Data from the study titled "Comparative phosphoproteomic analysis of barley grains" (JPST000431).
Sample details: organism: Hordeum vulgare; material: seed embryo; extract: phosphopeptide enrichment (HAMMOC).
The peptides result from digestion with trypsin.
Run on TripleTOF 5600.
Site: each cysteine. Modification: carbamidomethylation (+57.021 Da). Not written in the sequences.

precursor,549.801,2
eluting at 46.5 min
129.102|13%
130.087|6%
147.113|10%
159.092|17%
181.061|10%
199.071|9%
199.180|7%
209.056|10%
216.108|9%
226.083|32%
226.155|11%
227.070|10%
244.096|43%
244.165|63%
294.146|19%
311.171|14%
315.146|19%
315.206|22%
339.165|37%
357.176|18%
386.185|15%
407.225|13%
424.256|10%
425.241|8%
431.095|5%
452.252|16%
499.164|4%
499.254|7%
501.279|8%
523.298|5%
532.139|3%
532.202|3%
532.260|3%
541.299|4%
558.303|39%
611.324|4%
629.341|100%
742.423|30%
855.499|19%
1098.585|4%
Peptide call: ENLIAGWAPK, almost certain, 99%
Monoisotopic mass: 1097.5869 Da
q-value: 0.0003
Precursor neutral mass: 1097.587 Da
Peak assignments: y1 (147.113), y2 (244.165), y3 (315.206), y4 (501.279), y5 (558.303), y6 (629.341), y7 (742.423), y8 (855.499), b2 (244.096), b3 (357.176), b5 (541.299), y1-H2O (129.102), y1-NH3 (130.087), y2-H2O (226.155), b2-H2O (226.083), b2-NH3 (227.070), b3-H2O (339.165), b4-H2O (452.252), internal AGW (315.146), internal AGWA (386.185), imm W (159.092)